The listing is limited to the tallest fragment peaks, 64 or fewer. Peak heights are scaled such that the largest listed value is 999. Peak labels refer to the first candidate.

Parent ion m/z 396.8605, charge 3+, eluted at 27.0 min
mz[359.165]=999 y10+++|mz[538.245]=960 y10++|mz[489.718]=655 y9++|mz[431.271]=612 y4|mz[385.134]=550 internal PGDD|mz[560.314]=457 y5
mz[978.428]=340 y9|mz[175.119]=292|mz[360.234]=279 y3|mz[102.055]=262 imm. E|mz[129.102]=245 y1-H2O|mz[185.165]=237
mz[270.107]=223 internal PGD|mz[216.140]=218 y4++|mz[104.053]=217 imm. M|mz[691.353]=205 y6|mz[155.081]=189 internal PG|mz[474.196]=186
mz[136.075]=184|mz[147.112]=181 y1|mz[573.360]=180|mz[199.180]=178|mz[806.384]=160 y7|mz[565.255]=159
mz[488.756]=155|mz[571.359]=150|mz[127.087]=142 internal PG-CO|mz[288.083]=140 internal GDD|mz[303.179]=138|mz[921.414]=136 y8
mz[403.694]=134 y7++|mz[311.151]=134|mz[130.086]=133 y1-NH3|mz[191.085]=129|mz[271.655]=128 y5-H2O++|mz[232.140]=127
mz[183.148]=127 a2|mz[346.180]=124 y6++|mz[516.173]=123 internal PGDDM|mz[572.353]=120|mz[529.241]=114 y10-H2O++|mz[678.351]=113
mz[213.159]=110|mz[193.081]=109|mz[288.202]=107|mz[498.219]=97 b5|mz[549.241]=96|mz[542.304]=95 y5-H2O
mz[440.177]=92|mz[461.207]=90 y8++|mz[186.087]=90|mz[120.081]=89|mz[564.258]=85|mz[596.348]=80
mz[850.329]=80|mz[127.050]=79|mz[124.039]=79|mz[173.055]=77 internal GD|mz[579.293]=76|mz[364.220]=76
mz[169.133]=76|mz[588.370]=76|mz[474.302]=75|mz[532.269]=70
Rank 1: LPGDDMEAGRK
Probability correct: 0.99
Runners-up: none close
Modifications: none
Calculated mass: 1187.5605 Da
Cleavages seen: 9 of 10
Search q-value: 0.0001
Protein: Amidohydrolase-related domain-containing protein (MARPO_0025s0022, A0A2R6XB83)
Neutral mass: 1187.560 Da

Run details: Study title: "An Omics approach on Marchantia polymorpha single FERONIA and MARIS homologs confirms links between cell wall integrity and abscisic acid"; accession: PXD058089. The biological material was derived from Marchantia polymorpha. Sample details: run type: fraction series; material: thallus with rhizoids; pooled conditions: Tak-1, Tak-2, Mpfer-1, Mpmri-1; extract: strong cation exchange fractionation; fraction: SCX fraction 7. Cleaved with trypsin. Run on Q Exactive Plus, fragmented with HCD.